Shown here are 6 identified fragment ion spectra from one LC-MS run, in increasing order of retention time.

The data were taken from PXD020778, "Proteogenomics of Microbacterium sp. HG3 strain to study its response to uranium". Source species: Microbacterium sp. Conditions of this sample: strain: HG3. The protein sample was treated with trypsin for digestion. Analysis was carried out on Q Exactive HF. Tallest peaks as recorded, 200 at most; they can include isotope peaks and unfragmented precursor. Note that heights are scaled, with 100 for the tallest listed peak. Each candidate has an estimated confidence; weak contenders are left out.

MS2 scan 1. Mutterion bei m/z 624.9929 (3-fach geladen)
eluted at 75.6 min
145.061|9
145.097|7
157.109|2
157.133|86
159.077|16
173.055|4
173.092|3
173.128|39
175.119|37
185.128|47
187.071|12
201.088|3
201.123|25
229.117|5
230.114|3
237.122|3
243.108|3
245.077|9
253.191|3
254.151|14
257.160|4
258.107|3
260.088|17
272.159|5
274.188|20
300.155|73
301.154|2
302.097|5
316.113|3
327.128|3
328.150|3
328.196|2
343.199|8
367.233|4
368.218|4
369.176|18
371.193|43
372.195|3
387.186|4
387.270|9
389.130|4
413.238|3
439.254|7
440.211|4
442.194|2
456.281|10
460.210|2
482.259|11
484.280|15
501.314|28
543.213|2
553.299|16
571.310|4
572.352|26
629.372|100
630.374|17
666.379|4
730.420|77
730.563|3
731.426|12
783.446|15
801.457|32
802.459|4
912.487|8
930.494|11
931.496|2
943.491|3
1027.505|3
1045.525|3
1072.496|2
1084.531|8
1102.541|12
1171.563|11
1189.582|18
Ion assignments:
- 145.061: int SG
- 145.097: int AT-CO
- 157.109: y1-H2O
- 157.133: a2
- 159.077: int TG
- 173.055: int GD
- 173.092: int AT
- 173.128: int LS-CO
- 175.119: y1
- 185.128: b2
- 187.071: int DA
- 201.088: int EA
- 201.123: int LS
- 229.117: int LD
- 230.114: int ATG
- 243.108: int GAN
- 245.077: int DE
- 257.160: y2-NH3
- 260.088: int SGD
- 272.159: a3
- 274.188: y2
- 300.155: b3
- 302.097: int GDE
- 316.113: int DEA
- 343.199: a4
- 371.193: b4
- 372.195: b4 13C
- 387.186: int DALS
- 387.270: y3
- 389.130: int SGDE
- 413.238: int LDAL
- 456.281: a5
- 484.280: b5
- 501.314: y4
- 553.299: b6-H2O
- 571.310: b6
- 572.352: y5
- 629.372: y6
- 630.374: y6 13C
- 666.379: b7-H2O
- 730.420: y7
- 731.426: y7 13C
- 783.446: y8-H2O
- 801.457: y8
- 802.459: y8 13C
- 912.487: y9-H2O
- 930.494: y9
- 931.496: y9 13C
- 1027.505: y10-H2O
- 1045.525: y10
- 1084.531: y11-H2O
- 1102.541: y11
- 1171.563: y12-H2O
- 1189.582: y12
Sequence: ALDALSLSGDEATGANIVR (confidence 0.99)
Backbone bonds with an ion: 17 of 18

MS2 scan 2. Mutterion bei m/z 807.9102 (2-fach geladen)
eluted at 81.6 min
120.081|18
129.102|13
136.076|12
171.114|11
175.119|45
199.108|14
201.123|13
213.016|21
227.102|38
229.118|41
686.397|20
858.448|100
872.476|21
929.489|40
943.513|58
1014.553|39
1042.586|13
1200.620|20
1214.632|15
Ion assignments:
- 175.119: y1
- 201.123: a2
- 229.118: b2
- 858.448: y8
- 929.489: y9
- 1042.586: y10
- 1214.632: y12
Sequence: VETAGDLAPALAEAMR (confidence 0.90)
Backbone bonds with an ion: 6 of 15
Looks chimeric with: TSPEWAAWANGVAVR (2+), giving y7 686.397, y8 872.476, y9 943.513, y10 1014.553, y11 1200.620

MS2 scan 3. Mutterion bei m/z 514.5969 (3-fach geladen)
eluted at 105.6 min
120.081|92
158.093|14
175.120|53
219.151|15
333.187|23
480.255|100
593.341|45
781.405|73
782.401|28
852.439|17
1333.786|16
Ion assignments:
- 120.081: imm F
- 158.093: y1-NH3
- 175.120: y1
- 219.151: a2
- 333.187: y3
- 480.255: y4
- 593.341: y5
- 781.405: y7
- 852.439: y8
Sequence: VFDTNLAGMLFSAR (confidence 0.90)
Backbone bonds with an ion: 6 of 13

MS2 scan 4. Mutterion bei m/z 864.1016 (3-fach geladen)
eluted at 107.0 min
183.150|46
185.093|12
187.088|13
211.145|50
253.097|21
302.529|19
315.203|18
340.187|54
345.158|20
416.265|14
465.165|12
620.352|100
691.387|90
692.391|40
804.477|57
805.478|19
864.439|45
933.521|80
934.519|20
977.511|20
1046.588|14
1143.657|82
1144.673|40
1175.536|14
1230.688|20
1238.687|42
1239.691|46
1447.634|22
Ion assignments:
- 183.150: int PL-CO
- 185.093: int SP
- 211.145: int PL
- 340.187: int PLE
- 345.158: b3
- 416.265: y4
- 620.352: y6
- 691.387: y7
- 692.391: y7 13C
- 804.477: y8
- 805.478: y8 13C
- 933.521: y9
- 934.519: y9 13C
- 1143.657: y11
- 1230.688: y12
- 1447.634: b12
Sequence: SAWM(ox)NTPDRVWSPLELAGFGLAR (confidence 0.90)
Backbone bonds with an ion: 8 of 22

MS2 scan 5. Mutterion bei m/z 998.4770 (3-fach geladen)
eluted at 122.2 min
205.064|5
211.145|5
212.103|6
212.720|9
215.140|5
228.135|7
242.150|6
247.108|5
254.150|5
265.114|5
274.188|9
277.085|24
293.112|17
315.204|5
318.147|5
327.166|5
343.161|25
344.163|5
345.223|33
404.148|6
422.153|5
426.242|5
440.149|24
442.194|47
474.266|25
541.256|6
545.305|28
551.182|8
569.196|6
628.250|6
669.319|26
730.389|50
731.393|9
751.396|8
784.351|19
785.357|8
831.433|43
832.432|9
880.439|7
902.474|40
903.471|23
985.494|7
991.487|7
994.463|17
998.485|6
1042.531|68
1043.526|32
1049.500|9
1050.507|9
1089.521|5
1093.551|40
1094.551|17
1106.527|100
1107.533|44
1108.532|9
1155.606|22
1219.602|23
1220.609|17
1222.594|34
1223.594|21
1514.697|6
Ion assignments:
- 205.064: int GM(ox)
- 211.145: int PL
- 228.135: b3
- 274.188: y2
- 277.085: int EM(ox)
- 293.112: int EY
- 318.147: int LGM(ox)
- 327.166: int PTGA
- 343.161: b4
- 344.163: b4 13C
- 345.223: y3
- 422.153: int EYE
- 440.149: int YEM(ox)
- 442.194: int PTGAD
- 474.266: y4
- 541.256: b6
- 545.305: y5
- 669.319: b8
- 730.389: y7
- 731.393: y7 13C
- 784.351: b9
- 785.357: b9 13C
- 831.433: y8
- 832.432: y8 13C
- 902.474: y9
- 903.471: y9 13C
- 998.485: prec 3+
- 1042.531: y11-CH4SO
- 1043.526: y11-CH4SO 13C
- 1049.500: y10
- 1050.507: y10 13C
- 1093.551: b12
- 1094.551: b12 13C
- 1106.527: y11
- 1107.533: y11 13C
- 1108.532: y11 13C2
- 1155.606: y12-CH4SO
- 1219.602: y12
- 1220.609: y12 13C
- 1222.594: b13
- 1223.594: b13 13C
- 1514.697: b15
Sequence: GVADPTGADPLVEYEM(ox)LLGM(ox)ATGQAEAVR (confidence 0.99)
Backbone bonds with an ion: 18 of 28

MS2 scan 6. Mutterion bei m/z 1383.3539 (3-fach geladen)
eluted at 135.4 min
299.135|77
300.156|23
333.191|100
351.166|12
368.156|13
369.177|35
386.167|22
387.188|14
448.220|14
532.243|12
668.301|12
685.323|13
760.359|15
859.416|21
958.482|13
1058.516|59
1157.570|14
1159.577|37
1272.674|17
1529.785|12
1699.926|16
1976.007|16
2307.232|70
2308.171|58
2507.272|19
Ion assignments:
- 299.135: int PSN
- 300.156: b3
- 333.191: y2
- 369.177: b4-H2O
- 386.167: int SPSN
- 387.188: b4
- 448.220: y3
- 532.243: int PTAFD
- 668.301: b7-NH3
- 685.323: b7
- 1058.516: y8
- 1159.577: y9
- 1272.674: y10
- 1529.785: y13
- 1699.926: y15
- 1976.007: y17
Sequence: EAVSPSNPTAFDEVVVAQPSFFEGLGSLLTPERLDDWK (confidence 0.90)
Backbone bonds with an ion: 11 of 37